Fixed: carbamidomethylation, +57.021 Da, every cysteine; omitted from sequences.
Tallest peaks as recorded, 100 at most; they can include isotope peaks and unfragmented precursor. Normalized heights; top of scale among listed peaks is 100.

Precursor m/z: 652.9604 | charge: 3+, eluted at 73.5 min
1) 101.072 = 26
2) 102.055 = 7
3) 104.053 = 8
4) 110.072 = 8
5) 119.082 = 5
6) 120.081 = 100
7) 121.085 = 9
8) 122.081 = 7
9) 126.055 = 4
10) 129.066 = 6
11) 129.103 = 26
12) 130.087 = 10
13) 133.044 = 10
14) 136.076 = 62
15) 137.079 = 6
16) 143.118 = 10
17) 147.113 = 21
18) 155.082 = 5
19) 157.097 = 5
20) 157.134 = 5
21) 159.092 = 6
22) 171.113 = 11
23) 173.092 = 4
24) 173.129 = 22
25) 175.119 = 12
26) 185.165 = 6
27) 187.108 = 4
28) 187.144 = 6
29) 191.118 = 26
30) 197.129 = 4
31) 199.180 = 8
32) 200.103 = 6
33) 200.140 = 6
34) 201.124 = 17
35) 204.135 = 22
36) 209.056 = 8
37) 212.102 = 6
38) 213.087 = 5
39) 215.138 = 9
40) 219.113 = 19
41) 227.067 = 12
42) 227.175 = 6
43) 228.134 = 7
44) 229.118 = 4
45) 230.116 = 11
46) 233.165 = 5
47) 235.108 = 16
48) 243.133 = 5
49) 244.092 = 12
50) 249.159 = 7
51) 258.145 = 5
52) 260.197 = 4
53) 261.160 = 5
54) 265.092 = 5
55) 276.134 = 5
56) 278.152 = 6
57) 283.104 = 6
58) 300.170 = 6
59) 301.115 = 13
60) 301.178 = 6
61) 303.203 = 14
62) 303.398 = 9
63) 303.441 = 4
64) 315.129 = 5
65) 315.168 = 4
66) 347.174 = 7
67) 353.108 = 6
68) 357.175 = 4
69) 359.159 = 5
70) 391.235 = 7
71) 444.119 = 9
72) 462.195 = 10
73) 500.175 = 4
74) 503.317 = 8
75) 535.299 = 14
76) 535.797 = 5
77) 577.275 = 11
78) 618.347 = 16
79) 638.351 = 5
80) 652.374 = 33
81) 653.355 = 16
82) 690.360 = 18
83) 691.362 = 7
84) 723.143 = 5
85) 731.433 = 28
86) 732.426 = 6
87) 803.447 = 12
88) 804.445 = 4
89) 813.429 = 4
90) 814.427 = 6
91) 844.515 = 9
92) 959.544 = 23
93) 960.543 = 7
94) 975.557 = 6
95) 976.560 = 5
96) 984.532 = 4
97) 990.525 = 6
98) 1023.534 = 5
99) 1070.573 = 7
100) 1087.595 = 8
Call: unassigned
Neutral mass: 1955.859 Da

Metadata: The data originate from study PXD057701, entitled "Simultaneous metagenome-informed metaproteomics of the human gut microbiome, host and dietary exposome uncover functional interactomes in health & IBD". Organisms in this study: Homo sapiens and Mus musculus. Proteins were digested with trypsin. Fragmentation type: HCD.